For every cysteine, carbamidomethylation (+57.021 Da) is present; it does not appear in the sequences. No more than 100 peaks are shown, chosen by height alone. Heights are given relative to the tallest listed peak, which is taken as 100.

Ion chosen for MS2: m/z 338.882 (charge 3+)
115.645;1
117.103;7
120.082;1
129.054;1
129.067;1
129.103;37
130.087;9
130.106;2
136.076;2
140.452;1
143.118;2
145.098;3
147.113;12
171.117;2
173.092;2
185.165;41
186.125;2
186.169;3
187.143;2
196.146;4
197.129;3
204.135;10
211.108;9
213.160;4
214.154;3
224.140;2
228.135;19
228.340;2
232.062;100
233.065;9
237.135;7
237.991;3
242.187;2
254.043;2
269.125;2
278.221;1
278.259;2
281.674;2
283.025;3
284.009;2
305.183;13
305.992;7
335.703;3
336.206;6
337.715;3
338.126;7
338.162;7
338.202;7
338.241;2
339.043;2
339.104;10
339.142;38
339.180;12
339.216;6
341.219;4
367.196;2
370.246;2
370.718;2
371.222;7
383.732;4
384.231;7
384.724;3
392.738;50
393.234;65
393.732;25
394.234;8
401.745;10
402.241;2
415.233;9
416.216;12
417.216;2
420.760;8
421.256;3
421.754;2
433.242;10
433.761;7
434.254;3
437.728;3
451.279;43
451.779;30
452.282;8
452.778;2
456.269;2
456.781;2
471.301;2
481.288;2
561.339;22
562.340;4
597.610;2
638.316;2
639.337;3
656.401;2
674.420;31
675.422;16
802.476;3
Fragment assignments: 147.113: y1, 204.135: y2, 305.183: y3, 433.242: y4, 561.339: y5, 674.420: y6, 802.476: y7, 401.745: y7^2+, 451.279: y8^2+, 213.160: b2, 341.219: b3, 129.103: y1-18, 130.087: y1-17, 186.125: y2-18, 415.233: y4-18, 416.216: y4-17, 392.738: y7-18^2+, 393.234: y7-17^2+, 185.165: a2, 228.135: VQ internal, 242.187: LK internal, 370.246: QLK internal, 130.106: y1-18 iso1, 186.169: a2 iso1, 393.732: y7-17^2+ iso1, 394.234: y7-17^2+ iso2, 417.216: y4-17 iso1, 451.779: y8^2+ iso1, 452.282: y8^2+ iso2, 562.340: y5 iso1, 675.422: y6 iso1
Leading candidate: LVQLKQTGK - almost certain
PTMs: none
Monoisotopic mass: 1013.6233 Da
Cleavages seen: 8 of 8
Source protein: Pyruvate dehydrogenase protein X component, mitochondrial (PDHX, O00330)
Protein positions: 219-227
Precursor neutral mass: 1013.624 Da

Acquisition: Sampled organism(s): Homo sapiens. Proteins were proteolysed with trypsin. Fragmentation mode: HCD.